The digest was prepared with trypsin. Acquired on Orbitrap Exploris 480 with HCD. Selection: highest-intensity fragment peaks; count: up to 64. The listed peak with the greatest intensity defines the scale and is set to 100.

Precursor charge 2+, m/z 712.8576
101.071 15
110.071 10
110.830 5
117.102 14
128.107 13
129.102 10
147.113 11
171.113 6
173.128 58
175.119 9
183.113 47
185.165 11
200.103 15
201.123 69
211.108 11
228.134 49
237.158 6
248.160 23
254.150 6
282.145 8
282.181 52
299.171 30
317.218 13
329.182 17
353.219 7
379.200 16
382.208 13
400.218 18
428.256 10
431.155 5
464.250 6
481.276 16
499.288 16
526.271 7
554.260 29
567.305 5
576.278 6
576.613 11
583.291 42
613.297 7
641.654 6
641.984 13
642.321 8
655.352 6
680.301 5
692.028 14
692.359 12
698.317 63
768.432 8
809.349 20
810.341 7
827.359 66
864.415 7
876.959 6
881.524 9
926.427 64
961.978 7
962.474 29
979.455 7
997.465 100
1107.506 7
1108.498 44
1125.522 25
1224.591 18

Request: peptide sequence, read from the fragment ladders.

A precursor at m/z 712.8576 with charge 2+ means a neutral mass of 1423.701 Da.

The y-ion series, read from the C-terminus, with a start of 19.018 (water plus a proton):
y1 147.113: +128.095 = K
y2 248.160: +101.047 = T
y3 379.200: +131.040 = M
y4 526.271: +147.071 = F
y5 583.291: +57.020 = G
y6 698.317: +115.026 = D
y7 827.359: +129.042 = E
y8 926.427: +99.068 = V
y9 997.465: +71.038 = A
y10 1125.522: +128.057 = Q
y11 1224.591: +99.069 = V
Going from the last y ion to the whole peptide (MH+): 200.12 = a mass that would fit L/I + S, or T + V

b ions: N-terminus first, starting mass one proton (1.007):
b2 201.123: +200.116 = a mass that would fit L/I + S, or T + V
b ion 499.288: +298.165 = a stretch that the mass alone does not identify

What the steps support is [200.116 Da]VQAVEDGFMTK; they leave the rest open.

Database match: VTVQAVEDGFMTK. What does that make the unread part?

VT weighs 200.116, for the gap of 200.116.
The whole peptide comes to 1423.702 Da, against 1423.701 measured.

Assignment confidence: secure
Peaks accounted for:
y9: 997.465
b2: 201.123
y7: 827.359
y8: 926.427
y6: 698.317
a2: 173.128
b3-18: 282.181
internal VQ: 228.134
b2-18: 183.113
y10-17: 1108.498
y5: 583.291
internal VQA: 299.171
y10-18(2+): 554.260
y10: 1125.522
y2: 248.160
y7-18: 809.349
y11: 1224.591
internal TVQA: 400.218
internal TVQ: 329.182
y3: 379.200
b5-18: 481.276
b5: 499.288
Imm-Q: 101.071
internal QA: 200.103
y1: 147.113
y1-18: 129.102
y4: 526.271
y10-18: 1107.506
y9-18: 979.455
internal AV: 171.113
y6-18: 680.301